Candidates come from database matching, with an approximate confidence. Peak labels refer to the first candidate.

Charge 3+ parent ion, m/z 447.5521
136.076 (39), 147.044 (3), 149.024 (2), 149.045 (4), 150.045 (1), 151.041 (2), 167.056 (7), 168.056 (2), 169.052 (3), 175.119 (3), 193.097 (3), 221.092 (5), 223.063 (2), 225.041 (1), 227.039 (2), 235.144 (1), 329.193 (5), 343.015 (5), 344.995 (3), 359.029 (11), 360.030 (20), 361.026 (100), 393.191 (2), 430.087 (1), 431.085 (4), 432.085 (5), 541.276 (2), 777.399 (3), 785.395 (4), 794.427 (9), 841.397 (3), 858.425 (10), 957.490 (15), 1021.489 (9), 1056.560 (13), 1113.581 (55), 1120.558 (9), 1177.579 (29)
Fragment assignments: 136.076 = Y immonium, 175.119 = y1, 193.097 = a2, 221.092 = b2, 329.193 = y3-CH4SO, 393.191 = y3, 541.276 = y5-CH4SO, 794.427 = y7-CH4SO, 841.397 = y7-NH3, 858.425 = y7, 957.490 = y8-CH4SO, 1021.489 = y8, 1056.560 = y9-CH4SO, 1113.581 = y10-CH4SO, 1120.558 = y9, 1177.579 = y10
Leading candidate: YGVYPRPDM[Oxidation]AR, very high, 99%
Formula: C59H89N17O17S
Calculated mass: 1339.6343 Da
Precursor neutral mass: 1339.634 Da
Order taken from the database: P5-D8, M9-A10

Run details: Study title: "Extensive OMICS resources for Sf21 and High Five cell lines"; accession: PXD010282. The study covers Spodoptera frugiperda and Trichoplusia ni. The sample: strain: High Five; material: cells; extract: tryptic peptides, high pH reversed-phase prefractionated; method: MaxQuant Andromeda peak list, HCD FTMS. Digest: trypsin. Peaks come from MaxQuant's processed lists, in which most multiply charged fragments are given as 1+.